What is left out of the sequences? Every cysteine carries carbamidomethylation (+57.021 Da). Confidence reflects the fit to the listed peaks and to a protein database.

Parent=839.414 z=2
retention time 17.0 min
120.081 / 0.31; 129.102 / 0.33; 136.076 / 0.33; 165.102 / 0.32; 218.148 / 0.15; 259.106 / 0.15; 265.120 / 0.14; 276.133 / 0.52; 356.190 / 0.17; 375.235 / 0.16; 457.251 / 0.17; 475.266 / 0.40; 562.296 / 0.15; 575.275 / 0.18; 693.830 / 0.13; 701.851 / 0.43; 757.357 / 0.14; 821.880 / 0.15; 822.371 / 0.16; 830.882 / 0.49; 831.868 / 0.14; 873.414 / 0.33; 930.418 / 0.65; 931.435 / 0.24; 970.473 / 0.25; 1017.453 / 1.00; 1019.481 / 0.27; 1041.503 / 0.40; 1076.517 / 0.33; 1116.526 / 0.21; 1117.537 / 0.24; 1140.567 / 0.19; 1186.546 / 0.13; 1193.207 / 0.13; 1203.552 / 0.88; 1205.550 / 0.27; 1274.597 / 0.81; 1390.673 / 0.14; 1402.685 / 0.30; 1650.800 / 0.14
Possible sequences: {"FQKASVSGPNSPSESR": "99%"}
Formula: C70H112N22O26; Backbone bonds with an ion: 8 of 15; Precursor neutral mass: 1676.813 Da; Residues whose order the peaks leave open: F1-Q2, P9-S11, P12-R16
Fragment matches: 1017.453 y10 | 1203.552 y12 | 1274.597 y13 | 930.418 y9 | 276.133 b2 | 701.851 y14++ | 475.266 b4 | 873.414 y8 | 120.081 imm(F) | 1402.685 y14 | 1117.537 y11 iso1 | 1116.526 y11 | 575.275 y5 | 457.251 b4-H2O | 259.106 b2-NH3 | 562.296 b5 | 757.357 y15-NH3++ | 1186.546 y12-NH3

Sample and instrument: Conditions of this sample: run type: standard. Tandem mass spectra were obtained by HCD. The sample consists of synthetic peptides.